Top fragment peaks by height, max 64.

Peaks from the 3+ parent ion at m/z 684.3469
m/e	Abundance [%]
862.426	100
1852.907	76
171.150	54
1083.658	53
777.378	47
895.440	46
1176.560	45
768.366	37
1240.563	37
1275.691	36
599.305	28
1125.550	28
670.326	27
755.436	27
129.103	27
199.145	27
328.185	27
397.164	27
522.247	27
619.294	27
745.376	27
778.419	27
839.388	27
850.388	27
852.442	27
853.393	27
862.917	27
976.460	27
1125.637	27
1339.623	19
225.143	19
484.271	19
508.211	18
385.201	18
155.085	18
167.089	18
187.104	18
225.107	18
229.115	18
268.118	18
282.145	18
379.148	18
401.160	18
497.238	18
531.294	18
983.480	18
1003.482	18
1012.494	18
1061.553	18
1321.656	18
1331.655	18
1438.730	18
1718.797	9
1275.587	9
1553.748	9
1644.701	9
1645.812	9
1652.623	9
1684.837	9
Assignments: y6 = 522.247, y11 = 1125.550, y12 = 1240.563, y13++ = 670.326, y14 = 1438.730, y15 = 1553.748, y15++ = 777.378, y17++ = 862.426, y18 = 1852.907, b2 = 199.145, b3 = 328.185, b4 = 385.201, y1-H2O = 129.103, y2-NH3 = 187.104, y11-CH4SO = 1061.553, y13-H2O = 1321.656, y15-CH4SO++ = 745.376, y15-H2O++ = 768.366, a2 = 171.150
Peptide: VVEGIDVVDAM[Oxidation]EKKGSSSGK (prob. 90%)
Modified residues: oxidation on M11
Elemental formula: C85H147N23O33S
Calculated monoisotopic mass: 2050.0252 Da
Precursor mass error: -3.1 ppm
Bonds covered: 9 of 19
Order not shown by the fragments: A10-K14, G15-K20

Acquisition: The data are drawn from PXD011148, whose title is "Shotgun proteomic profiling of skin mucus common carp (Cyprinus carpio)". Sample from Cyprinus carpio. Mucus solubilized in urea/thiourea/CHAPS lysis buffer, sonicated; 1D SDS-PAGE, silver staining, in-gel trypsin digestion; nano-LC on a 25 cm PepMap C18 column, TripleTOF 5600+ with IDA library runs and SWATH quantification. The sample: material: skin mucus; treatment: non-exposed control; group: non-exposed control. The digest was prepared with trypsin. The peptides were measured on TripleTOF 5600.